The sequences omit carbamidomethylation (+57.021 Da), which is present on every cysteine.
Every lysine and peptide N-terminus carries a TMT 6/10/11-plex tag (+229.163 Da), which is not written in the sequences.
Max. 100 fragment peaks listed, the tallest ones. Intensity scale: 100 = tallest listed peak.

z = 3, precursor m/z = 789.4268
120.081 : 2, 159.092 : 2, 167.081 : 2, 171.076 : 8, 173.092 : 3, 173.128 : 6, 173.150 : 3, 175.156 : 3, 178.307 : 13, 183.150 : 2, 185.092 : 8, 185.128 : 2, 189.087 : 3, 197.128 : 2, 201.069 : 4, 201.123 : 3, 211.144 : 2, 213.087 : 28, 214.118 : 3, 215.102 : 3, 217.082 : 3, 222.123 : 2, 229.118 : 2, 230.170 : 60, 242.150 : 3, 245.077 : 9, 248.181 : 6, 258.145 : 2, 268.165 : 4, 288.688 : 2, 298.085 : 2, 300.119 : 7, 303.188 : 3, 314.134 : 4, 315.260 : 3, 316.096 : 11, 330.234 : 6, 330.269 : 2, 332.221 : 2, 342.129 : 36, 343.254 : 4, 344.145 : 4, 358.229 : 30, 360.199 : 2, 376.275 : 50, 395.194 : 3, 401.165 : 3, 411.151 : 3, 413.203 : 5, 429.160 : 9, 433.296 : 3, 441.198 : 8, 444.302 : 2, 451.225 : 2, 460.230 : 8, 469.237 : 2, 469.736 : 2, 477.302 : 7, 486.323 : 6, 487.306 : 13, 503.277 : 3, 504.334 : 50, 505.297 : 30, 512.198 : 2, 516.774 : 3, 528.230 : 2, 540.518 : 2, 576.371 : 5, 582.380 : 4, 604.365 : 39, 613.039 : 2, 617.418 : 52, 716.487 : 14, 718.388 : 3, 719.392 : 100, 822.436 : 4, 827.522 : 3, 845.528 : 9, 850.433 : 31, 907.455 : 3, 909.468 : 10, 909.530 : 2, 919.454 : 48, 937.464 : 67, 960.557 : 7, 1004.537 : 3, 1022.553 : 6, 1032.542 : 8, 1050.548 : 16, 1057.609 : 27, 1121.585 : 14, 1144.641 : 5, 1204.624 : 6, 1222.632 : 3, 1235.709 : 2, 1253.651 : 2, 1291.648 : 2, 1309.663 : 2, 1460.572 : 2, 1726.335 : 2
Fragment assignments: imm(F) (120.08), internal SP-H2O (167.08), internal TS-H2O (171.08), internal AT (173.09), internal SL-CO (173.13), internal SP (185.09), internal LA (185.13), internal TS (189.09), internal SL (201.12), internal PD (213.09), internal VD (215.10), internal DE-CO (217.08), internal EV (229.12), whole tag (230.17), internal LQ (242.15), internal DE (245.08), internal SPD (300.12), a1 (330.23), internal PDE (342.13), internal DEV (344.15), b1 (358.23), y1 (376.28), internal TSPD (401.17), internal SPDE (429.16), internal PDEV (441.20), a2 (477.30), y2-H2O (486.32), y2-NH3 (487.31), y2 (504.33), b2 (505.30), a3 (576.37), b3 (604.37), y3 (617.42), y4 (716.49), b4 (719.39), a5 (822.44), y5-H2O (827.52), y5 (845.53), b5 (850.43), a6 (909.47), b6-H2O (919.45), b6 (937.46), y6 (960.56), a7 (1022.55), b7-H2O (1032.54), b7 (1050.55), y7 (1057.61), b8 (1121.59), y8 (1144.64), b9-H2O (1204.62), b9 (1222.63), b10-H2O (1291.65), b10 (1309.66)
Top hit: QFVDMSLATSPDEVLQK
Confidence: 0.99
Formula: C99[13C]8H174N22[15N]2O33S; Precursor error: -0.8 ppm; Backbone bonds with an ion: 16 of 16; Taxon: Mus musculus

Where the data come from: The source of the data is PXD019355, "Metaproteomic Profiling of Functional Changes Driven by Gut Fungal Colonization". This one is from Mus musculus. Proteolytic enzyme: trypsin. Acquired on Orbitrap Fusion Lumos with HCD.